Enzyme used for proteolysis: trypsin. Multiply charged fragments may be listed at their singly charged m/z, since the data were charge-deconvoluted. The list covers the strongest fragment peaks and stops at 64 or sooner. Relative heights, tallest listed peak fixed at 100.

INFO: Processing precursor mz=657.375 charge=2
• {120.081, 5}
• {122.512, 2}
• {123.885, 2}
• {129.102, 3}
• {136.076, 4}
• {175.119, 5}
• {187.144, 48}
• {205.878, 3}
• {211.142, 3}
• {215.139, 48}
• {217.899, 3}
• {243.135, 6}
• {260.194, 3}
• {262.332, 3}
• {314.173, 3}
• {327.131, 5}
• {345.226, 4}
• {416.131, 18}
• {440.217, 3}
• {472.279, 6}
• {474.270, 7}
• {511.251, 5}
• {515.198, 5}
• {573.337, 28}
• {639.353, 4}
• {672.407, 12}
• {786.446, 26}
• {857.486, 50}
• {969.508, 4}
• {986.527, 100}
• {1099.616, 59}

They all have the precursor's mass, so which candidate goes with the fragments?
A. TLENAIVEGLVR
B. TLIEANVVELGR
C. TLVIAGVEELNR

It's B: TLIEANVVELGR. Ion matches (b and y): 5 for A, 10 for B and 3 for C.

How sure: 0.99
Interpreted peaks: y1 (175.12) | a2 (187.14) | b2 (215.14) | int IE (243.14) | int IEA (314.17) | y3 (345.23) | y4 (474.27) | y5 (573.34) | y6 (672.41) | y7 (786.45) | y8 (857.49) | y9 (986.53) | y10 (1099.62)